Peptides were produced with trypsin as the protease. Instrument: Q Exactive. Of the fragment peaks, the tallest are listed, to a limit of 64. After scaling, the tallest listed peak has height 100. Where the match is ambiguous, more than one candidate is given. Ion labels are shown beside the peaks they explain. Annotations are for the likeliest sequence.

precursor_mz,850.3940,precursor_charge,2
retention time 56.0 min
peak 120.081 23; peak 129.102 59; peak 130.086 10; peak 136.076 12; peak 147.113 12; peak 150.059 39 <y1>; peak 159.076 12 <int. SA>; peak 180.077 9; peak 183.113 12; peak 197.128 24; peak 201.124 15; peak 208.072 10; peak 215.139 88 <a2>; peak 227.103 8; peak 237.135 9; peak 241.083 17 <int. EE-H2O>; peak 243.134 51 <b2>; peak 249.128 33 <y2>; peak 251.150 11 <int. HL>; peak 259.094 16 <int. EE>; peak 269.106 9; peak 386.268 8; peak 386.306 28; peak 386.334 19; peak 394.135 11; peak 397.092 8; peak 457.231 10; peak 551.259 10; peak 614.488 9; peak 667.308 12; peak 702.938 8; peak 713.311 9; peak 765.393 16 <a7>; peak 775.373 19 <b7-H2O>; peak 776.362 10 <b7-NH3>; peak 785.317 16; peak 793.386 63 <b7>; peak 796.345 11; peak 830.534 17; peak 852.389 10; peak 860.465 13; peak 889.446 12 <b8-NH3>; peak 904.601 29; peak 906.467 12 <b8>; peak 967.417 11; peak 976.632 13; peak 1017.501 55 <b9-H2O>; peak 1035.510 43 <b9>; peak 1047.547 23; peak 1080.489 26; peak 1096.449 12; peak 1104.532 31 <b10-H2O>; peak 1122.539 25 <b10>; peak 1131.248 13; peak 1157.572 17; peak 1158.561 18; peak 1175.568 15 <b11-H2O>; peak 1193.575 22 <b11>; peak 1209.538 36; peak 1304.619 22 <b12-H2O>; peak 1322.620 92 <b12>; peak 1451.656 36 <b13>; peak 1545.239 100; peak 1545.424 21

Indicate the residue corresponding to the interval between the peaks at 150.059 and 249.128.
The step is 99.069; valine (V) has residue mass 99.068 and matches it.

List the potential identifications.
EILDGQHLESAEEVM
How sure: 0.99
Also possible: n/a

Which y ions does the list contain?
y1 and y2.